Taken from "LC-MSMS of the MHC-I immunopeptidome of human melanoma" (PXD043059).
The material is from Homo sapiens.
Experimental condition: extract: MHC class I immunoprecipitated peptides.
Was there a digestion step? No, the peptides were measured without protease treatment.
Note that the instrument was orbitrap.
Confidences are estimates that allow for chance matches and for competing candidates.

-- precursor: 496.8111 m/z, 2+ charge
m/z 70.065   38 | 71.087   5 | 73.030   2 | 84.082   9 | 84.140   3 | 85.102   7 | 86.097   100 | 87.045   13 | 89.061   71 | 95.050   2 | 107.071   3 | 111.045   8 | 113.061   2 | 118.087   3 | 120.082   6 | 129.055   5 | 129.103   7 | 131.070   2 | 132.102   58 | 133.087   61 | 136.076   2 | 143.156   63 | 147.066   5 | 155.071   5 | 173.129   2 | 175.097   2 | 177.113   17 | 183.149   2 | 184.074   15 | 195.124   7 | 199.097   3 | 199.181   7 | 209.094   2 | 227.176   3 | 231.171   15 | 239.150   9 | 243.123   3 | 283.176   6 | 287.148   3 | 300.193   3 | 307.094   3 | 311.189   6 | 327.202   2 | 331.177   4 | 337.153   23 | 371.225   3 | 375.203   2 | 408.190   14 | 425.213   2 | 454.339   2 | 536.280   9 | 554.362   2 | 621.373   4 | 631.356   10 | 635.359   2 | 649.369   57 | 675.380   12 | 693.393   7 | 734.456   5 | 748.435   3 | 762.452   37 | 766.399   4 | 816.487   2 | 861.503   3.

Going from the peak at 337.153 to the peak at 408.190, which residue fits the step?
Delta = 71.037; match: alanine (A) (residue mass 71.037).

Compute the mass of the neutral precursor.
M = (m/z − 1.00728) × 2 = 991.608 Da.

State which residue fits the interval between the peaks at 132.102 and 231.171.
The distance between the peaks is 99.069, which fits the residue mass of valine (V), 99.068.

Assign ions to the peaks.
y1 +L 132.10 | y2 +V 231.17 | b2 +(-17.03)-QP 209.09 | b3 +Q 337.15 | b4 +A 408.19 | b5 +K 536.28 | b6 +I 649.37 | b7 +I 762.45 | b6-H2O 631.36 | a6 621.37 | a7 734.46 | int(II-CO) 199.18 | int(II) 227.18 | int(KIIV) 454.34 | P immonium 70.07 | K-NH3 immonium 84.08 | L/I immonium 86.10

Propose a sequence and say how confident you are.
(-17.03)-QPQAKIIVL [very high, 99%]